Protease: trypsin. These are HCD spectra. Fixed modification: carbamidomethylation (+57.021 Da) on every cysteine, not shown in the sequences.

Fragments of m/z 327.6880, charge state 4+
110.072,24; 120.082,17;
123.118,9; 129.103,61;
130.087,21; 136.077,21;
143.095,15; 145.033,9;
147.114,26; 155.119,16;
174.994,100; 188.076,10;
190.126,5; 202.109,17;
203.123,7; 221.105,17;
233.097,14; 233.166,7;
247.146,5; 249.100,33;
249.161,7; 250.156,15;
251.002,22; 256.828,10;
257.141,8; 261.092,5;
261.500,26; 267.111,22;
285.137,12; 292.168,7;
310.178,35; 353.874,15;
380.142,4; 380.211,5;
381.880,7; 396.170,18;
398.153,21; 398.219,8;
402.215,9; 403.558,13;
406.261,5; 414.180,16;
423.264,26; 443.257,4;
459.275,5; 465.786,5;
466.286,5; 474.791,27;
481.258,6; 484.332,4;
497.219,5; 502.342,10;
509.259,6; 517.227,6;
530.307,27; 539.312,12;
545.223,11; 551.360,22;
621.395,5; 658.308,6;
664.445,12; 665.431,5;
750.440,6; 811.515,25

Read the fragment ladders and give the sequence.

The 4+ precursor ion, m/z 327.6880, has neutral mass 1306.723 Da.

Starting from water plus a proton (19.018), the y series reads from the C-terminus:
y1 147.114: +128.096 = K
y2 310.178: +163.064 = Y
y3 423.264: +113.086 = L/I
y4 551.360: +128.096 = K
y5 664.445: +113.085 = L/I
y6 811.515: +147.070 = F
Going from the last y ion to the whole peptide (MH+): 496.22 = a gap, not read here

What the steps support is [496.22 Da]FLKLYK; they leave the rest open. L = Leu or Ile.

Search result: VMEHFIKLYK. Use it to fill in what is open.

496.22: VMEH, 496.210 by calculation
The peptide's calculated mass is 1306.711 Da.

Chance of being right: 0.99
Fragment annotation: 110.072 = immonium H; 120.082 = immonium F; 129.103 = y1-H2O; 130.087 = y1-NH3; 136.077 = immonium Y; 147.114 = y1; 203.123 = a2; 292.168 = y2-H2O; 310.178 = y2; 380.142 = internal MEH-H2O; 396.170 = internal EHF-H2O; 398.153 = internal MEH; 398.219 = internal HFI; 403.558 = y9 3+; 406.261 = y6 2+; 414.180 = internal EHF; 423.264 = y3; 474.791 = y7 2+; 497.219 = b4; 502.342 = internal FIKL; 530.307 = y8-H2O 2+; 539.312 = y8 2+; 545.223 = internal MEHF; 551.360 = y4; 664.445 = y5; 811.515 = y6